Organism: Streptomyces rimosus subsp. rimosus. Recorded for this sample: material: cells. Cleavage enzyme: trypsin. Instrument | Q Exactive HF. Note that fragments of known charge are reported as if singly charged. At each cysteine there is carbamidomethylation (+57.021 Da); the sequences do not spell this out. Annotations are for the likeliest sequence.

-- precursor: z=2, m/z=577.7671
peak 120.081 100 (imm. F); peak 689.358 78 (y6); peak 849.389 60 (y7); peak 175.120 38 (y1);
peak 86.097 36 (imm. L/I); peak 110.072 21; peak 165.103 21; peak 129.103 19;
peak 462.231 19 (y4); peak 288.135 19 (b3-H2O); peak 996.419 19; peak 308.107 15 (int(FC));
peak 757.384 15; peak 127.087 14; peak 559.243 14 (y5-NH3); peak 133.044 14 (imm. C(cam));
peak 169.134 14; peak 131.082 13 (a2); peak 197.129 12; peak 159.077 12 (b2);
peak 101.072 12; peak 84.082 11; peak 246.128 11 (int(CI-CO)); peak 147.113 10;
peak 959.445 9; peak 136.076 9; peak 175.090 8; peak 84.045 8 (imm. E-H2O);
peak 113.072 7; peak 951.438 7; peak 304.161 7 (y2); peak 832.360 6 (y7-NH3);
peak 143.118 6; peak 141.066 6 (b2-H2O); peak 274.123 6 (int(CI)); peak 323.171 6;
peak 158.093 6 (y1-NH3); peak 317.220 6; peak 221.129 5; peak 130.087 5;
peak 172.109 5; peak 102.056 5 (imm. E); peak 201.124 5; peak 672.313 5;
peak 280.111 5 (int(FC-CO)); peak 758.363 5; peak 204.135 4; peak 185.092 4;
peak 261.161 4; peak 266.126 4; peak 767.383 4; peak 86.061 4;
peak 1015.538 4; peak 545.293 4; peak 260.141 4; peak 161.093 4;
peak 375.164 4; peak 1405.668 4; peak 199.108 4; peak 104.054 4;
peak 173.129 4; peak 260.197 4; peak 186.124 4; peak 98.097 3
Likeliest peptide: GTFCINGTER
Est. probability: 99%
PTMs: only the fixed ones; Formula: C47H75N15O17S; Monoisotopic mass: 1153.5186 Da; Precursor error: +0.9 ppm; Matched intensity: 59%; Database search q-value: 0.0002; Protein: DNA-directed RNA polymerase subunit beta (rpoB, A0ABY3Z409); Location: 152-161; Protein's organism: Streptomyces rimosus; Stretches of unproven order: G1-T2, I5-N6, G7-T8